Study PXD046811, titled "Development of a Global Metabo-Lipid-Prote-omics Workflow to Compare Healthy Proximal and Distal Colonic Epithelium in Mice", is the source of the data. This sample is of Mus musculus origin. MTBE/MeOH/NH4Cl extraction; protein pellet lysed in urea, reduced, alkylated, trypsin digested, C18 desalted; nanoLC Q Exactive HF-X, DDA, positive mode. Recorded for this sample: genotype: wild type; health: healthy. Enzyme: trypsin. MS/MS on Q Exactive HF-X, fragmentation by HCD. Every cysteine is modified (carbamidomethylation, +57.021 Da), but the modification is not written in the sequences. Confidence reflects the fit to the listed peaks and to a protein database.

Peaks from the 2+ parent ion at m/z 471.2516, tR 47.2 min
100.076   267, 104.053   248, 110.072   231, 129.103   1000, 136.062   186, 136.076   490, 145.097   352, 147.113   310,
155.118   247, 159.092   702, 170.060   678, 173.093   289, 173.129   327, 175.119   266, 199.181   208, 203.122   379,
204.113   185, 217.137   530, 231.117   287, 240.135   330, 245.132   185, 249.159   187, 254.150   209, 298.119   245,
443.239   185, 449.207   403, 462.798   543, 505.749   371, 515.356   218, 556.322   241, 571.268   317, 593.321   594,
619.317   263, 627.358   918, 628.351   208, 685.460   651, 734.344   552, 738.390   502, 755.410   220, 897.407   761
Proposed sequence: WQAIGNPR (0.99)
Theoretical neutral mass: 940.4879 Da; Intensity explained: 20%; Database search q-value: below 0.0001; Protein match: Somatomedin-B and thrombospondin type-1 domain-containing protein (Sbspon, Q3UPR9); Position in protein: 232-239; Species: Mus musculus; Neutral mass: 940.489 Da
Interpreted peaks:
159.092 → imm. W
175.119 → y_1+
298.119 → b_2-NH3+
443.239 → y_4+
556.322 → y_5+
627.358 → y_6+
738.390 → y_7-NH3+